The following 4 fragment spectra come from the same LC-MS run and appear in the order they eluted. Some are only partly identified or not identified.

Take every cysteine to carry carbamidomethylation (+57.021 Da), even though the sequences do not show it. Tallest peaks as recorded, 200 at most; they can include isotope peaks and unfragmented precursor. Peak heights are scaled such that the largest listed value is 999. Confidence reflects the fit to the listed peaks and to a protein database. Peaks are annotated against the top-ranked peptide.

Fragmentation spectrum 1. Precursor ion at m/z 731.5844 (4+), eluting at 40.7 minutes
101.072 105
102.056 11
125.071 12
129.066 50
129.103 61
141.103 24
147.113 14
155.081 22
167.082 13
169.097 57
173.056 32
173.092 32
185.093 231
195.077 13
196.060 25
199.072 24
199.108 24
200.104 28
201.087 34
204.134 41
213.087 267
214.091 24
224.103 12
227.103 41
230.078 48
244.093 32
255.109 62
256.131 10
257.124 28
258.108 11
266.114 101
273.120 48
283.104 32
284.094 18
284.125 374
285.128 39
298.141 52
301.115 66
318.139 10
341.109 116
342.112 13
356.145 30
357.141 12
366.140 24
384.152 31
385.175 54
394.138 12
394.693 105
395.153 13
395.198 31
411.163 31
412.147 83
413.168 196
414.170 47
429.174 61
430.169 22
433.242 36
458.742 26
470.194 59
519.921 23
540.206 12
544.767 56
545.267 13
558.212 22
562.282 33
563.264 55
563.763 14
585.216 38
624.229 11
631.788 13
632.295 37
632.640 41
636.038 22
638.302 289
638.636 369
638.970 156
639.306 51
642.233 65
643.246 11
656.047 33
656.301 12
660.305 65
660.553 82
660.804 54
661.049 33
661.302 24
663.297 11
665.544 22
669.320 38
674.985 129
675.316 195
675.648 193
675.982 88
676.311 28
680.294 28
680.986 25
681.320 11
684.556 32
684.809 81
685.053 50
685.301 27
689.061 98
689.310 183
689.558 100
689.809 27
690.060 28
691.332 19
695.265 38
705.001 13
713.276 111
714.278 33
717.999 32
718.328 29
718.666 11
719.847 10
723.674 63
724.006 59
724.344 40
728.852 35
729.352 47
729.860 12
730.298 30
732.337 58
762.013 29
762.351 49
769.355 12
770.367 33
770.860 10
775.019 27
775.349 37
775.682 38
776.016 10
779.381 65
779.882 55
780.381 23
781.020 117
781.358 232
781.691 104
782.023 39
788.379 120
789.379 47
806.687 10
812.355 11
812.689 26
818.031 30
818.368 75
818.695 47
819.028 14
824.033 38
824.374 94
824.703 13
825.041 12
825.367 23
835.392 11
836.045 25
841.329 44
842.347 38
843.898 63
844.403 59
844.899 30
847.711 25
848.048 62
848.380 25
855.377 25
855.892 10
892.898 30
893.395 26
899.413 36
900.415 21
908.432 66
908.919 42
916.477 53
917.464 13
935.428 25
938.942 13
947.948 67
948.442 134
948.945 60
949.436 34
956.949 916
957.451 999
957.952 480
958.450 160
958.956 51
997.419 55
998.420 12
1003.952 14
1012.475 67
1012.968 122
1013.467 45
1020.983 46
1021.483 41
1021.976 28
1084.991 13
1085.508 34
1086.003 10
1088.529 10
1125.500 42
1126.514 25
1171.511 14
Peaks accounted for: 147.113 -> y1 +K; 204.134 -> y2 +G; 433.242 -> y4 +TQ; 562.282 -> y5 +E; 691.332 -> y6 +E; 788.379 -> y7 +P; 394.693 -> y7²⁺; 916.477 -> y8 +K; 458.742 -> y8²⁺; 1088.529 -> y10 +GD; 544.767 -> y10²⁺; 728.852 -> y13²⁺ +PRD; 779.381 -> y14²⁺ +T; 519.921 -> y14³⁺; 843.898 -> y15²⁺ +E; 908.432 -> y16²⁺ +E; 956.949 -> y17²⁺ +P; 638.302 -> y17³⁺; 1020.983 -> y18²⁺ +Q; 680.986 -> y18³⁺; 1084.991 -> y20²⁺ +GA; 723.674 -> y20³⁺; 762.013 -> y21³⁺ +D; 781.020 -> y22³⁺ +G; 824.033 -> y23³⁺ +E; 847.711 -> y24³⁺ +A; 636.038 -> y24⁴⁺; 660.305 -> y25⁴⁺ +P; 689.061 -> y26⁴⁺ +D; 812.355 -> b8; 129.103 -> y1-H2O; 770.367 -> y7-H2O; 719.847 -> y13-H2O²⁺; 770.860 -> y14-NH3²⁺; 835.392 -> y15-NH3²⁺; 899.413 -> y16-H2O²⁺; 947.948 -> y17-H2O²⁺; 948.442 -> y17-NH3²⁺; 1012.475 -> y18-NH3²⁺; 230.078 -> internal GDG; 244.093 -> internal DGA; 257.124 -> internal GAQ; 258.108 -> internal AEG; 284.125 -> internal DPA; 298.141 -> internal PAE; 301.115 -> internal GDGA; 356.145 -> internal PEE; 413.168 -> internal DPAE; 101.072 -> imm. Q; 102.056 -> imm. E; 285.128 -> internal DPA iso1; 395.198 -> y7²⁺ iso1; 414.170 -> internal DPAE iso1; 545.267 -> y10²⁺ iso1; 638.636 -> y17³⁺ iso1; 638.970 -> y17³⁺ iso2; 639.306 -> y17³⁺ iso3; 660.553 -> y25⁴⁺ iso1; 660.804 -> y25⁴⁺ iso2; 661.049 -> y25⁴⁺ iso3; 681.320 -> y18³⁺ iso1; 689.310 -> y26⁴⁺ iso1; 689.558 -> y26⁴⁺ iso2; 689.809 -> y26⁴⁺ iso3; 724.006 -> y20³⁺ iso1; 724.344 -> y20³⁺ iso2; 729.352 -> y13²⁺ iso1; 729.860 -> y13²⁺ iso2; 762.351 -> y21³⁺ iso1; 779.882 -> y14²⁺ iso1; 780.381 -> y14²⁺ iso2; 781.358 -> y22³⁺ iso1; 781.691 -> y22³⁺ iso2; 782.023 -> y22³⁺ iso3; 789.379 -> y7 iso1; 824.374 -> y23³⁺ iso1; 824.703 -> y23³⁺ iso2; 825.041 -> y23³⁺ iso3; 844.403 -> y15²⁺ iso1; 844.899 -> y15²⁺ iso2; 848.048 -> y24³⁺ iso1; 848.380 -> y24³⁺ iso2; 948.945 -> y17-NH3²⁺ iso1; 957.451 -> y17²⁺ iso1; 957.952 -> y17²⁺ iso2; 958.450 -> y17²⁺ iso3; 1012.968 -> y18-NH3²⁺ iso1; 1013.467 -> y18-NH3²⁺ iso2; 1021.483 -> y18²⁺ iso1; 1021.976 -> y18²⁺ iso2
Candidate sequences:
#1 (ac)-KDPAEGDGAQPEETPRDGDKPEETQGK 75%
#2 K(ac)DPAEGDGAQPEETPRDGDKPEETQGK 15%
These differ only in where the modification sits.
Protein: Neutral alpha-glucosidase AB (GANAB, Q14697)
Measured neutral mass: 2922.308 Da

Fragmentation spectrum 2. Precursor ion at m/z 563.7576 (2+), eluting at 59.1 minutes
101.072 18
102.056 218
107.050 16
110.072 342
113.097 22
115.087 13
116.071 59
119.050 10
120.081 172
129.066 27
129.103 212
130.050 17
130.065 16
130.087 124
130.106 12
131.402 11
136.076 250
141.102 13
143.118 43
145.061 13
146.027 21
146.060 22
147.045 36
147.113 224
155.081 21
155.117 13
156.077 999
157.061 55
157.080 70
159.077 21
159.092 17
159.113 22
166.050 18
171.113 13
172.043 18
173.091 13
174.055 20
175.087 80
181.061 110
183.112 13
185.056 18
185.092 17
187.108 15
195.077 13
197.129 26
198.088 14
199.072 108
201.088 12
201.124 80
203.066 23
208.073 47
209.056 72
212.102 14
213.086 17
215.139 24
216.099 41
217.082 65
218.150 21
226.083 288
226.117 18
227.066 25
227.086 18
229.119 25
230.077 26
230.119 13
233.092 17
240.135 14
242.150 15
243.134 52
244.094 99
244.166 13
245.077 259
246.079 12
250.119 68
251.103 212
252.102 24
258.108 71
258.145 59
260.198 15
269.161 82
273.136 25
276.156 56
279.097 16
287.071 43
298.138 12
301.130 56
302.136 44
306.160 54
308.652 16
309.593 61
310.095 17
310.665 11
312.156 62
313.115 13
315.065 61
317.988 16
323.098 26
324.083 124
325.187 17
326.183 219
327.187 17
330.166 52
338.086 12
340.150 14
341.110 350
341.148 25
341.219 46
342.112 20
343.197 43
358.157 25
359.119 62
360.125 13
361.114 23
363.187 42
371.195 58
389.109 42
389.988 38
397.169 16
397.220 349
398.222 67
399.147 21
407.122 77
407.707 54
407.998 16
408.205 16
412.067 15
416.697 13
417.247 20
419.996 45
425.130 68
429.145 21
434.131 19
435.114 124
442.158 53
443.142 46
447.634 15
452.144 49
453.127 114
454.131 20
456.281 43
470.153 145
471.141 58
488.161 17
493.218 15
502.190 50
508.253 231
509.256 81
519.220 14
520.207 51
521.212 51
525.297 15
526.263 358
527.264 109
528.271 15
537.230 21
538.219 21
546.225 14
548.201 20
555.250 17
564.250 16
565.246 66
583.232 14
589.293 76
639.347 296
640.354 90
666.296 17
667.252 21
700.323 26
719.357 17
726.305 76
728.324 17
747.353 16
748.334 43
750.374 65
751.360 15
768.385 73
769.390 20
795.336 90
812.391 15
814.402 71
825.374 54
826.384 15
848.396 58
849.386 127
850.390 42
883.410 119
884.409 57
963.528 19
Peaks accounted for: 156.077 -> y1 +H; 269.161 -> y2 +I; 326.183 -> y3 +G; 397.220 -> y4 +A; 526.263 -> y5 +E; 639.347 -> y6 +I; 768.385 -> y7 +E; 883.410 -> y8 +D; 244.094 -> b2 +EN; 359.119 -> b3 +D; 488.161 -> b4 +E; 508.253 -> y5-H2O; 750.374 -> y7-H2O; 226.083 -> b2-H2O; 227.066 -> b2-NH3; 341.110 -> b3-H2O; 470.153 -> b4-H2O; 471.141 -> b4-NH3; 583.232 -> b5-H2O; 102.056 -> a1; 216.099 -> a2; 101.072 -> internal AG-CO; 129.066 -> internal AG; 143.118 -> internal GI-CO; 171.113 -> internal GI; 173.091 -> internal EA-CO; 201.088 -> internal EA; 215.139 -> internal EI-CO; 217.082 -> internal DE-CO; 230.077 -> internal ND; 242.150 -> internal AGI; 243.134 -> internal EI; 245.077 -> internal DE; 258.108 -> internal EAG; 371.195 -> internal IEAG; 110.072 -> imm. H; 157.080 -> y1 iso1; 227.086 -> b2-H2O iso1; 246.079 -> internal DE iso1; 327.187 -> y3 iso1; 342.112 -> b3-H2O iso1; 360.125 -> b3 iso1; 398.222 -> y4 iso1; 509.256 -> y5-H2O iso1; 527.264 -> y5 iso1; 528.271 -> y5 iso2; 640.354 -> y6 iso1; 769.390 -> y7 iso1; 884.409 -> y8 iso1
Candidate sequences:
#1 ENDEIEAGIH 99%
Calculated mass: 1125.4938 Da
Cleavages seen: 8 of 9
Protein: Oxaloacetate tautomerase FAHD1, mitochondrial (FAHD1, Q6P587)
Measured neutral mass: 1125.501 Da

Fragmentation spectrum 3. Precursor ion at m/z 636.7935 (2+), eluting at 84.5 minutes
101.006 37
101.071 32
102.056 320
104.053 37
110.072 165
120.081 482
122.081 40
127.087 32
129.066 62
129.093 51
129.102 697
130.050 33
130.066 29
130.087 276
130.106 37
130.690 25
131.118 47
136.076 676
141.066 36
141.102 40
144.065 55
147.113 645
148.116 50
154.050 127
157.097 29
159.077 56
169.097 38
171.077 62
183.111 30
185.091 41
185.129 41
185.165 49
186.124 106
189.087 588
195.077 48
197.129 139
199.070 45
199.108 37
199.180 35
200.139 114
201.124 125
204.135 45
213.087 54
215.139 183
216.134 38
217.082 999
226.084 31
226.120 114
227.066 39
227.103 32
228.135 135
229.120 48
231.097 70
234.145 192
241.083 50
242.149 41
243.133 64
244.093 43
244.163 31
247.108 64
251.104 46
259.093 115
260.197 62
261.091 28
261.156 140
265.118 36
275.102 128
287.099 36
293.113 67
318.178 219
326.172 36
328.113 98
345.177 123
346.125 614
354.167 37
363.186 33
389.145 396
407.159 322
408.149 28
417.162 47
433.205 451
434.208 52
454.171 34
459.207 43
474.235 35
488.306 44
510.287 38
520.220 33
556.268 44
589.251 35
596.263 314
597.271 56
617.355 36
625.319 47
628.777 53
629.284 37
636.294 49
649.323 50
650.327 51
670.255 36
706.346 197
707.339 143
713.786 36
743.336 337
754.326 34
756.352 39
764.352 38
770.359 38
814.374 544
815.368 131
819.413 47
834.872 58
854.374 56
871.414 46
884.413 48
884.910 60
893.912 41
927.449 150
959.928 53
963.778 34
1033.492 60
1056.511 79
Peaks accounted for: 147.113 -> y1 +K; 261.156 -> y2 +N; 318.178 -> y3 +G; 433.205 -> y4 +N(deam); 596.263 -> y5 +Y; 743.336 -> y6 +F; 814.374 -> y7 +A; 927.449 -> y8 +I; 1056.511 -> y9 +E; 217.082 -> b2 +SE; 346.125 -> b3 +E; 459.207 -> b4 +I; 129.102 -> y1-H2O; 130.087 -> y1-NH3; 199.070 -> b2-H2O; 328.113 -> b3-H2O; 189.087 -> a2; 185.129 -> internal IA; 215.139 -> internal EI-CO; 231.097 -> internal EE-CO; 241.083 -> internal EE-H2O; 243.133 -> internal EI; 259.093 -> internal EE; 287.099 -> internal N(deam)GN; 102.056 -> imm. E; 120.081 -> imm. F; 136.076 -> imm. Y; 148.116 -> y1 iso1; 434.208 -> y4 iso1; 597.271 -> y5 iso1
Candidate sequences:
#1 SEEIAFYN(deam)GNK 99%
Calculated mass: 1271.5670 Da
Cleavages seen: 9 of 10
Protein: ATP-binding cassette sub-family D member 3 (ABCD3, P28288)
Measured neutral mass: 1271.572 Da

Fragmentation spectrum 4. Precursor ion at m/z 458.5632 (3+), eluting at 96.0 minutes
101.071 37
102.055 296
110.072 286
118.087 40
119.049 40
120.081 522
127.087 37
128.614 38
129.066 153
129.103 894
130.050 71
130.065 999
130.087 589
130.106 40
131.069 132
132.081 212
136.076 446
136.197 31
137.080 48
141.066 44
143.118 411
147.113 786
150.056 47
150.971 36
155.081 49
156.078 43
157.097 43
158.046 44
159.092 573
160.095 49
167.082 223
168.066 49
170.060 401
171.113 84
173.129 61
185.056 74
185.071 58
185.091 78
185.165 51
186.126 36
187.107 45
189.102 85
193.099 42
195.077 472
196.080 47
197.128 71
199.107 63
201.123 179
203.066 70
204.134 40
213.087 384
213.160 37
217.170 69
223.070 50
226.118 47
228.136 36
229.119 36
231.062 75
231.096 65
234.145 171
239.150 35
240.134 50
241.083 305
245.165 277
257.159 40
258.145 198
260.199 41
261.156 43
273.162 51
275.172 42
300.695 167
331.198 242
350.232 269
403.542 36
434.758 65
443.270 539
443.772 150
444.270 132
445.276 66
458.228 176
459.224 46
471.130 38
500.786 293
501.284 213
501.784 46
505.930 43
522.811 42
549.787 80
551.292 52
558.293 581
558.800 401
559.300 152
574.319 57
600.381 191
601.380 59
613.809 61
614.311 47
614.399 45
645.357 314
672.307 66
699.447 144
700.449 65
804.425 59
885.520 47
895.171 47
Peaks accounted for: 147.113 -> y1 +K; 234.145 -> y2 +S; 331.198 -> y3 +P; 600.381 -> y5 +RL; 300.695 -> y5²⁺; 699.447 -> y6 +V; 350.232 -> y6²⁺; 885.520 -> y7 +W; 443.270 -> y7²⁺; 500.786 -> y8²⁺ +D; 558.293 -> y9²⁺ +N(deam); 129.103 -> y1-H2O; 130.087 -> y1-NH3; 157.097 -> y3-H2O²⁺; 434.758 -> y7-NH3²⁺; 549.787 -> y9-NH3²⁺; 613.809 -> y10-H2O²⁺; 241.083 -> b2-H2O; 471.130 -> b4-H2O; 102.055 -> a1; 231.096 -> a2; 159.092 -> imm. W; 160.095 -> imm. W iso1; 443.772 -> y7²⁺ iso1; 444.270 -> y7²⁺ iso2; 501.284 -> y8²⁺ iso1; 501.784 -> y8²⁺ iso2; 601.380 -> y5 iso1; 614.311 -> y10-H2O²⁺ iso1; 700.449 -> y6 iso1
Candidate sequences:
#1 EEN(deam)DWVRLPSK 99%
Calculated mass: 1372.6623 Da
Cleavages seen: 8 of 10
Protein: Protein canopy homolog 3 (CNPY3, Q9BT09)
Measured neutral mass: 1372.668 Da

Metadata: Organism(s): Homo sapiens. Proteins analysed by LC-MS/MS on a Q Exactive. Experimental condition: method: Q Exactive, LC-MS/MS. Fragmentation = HCD.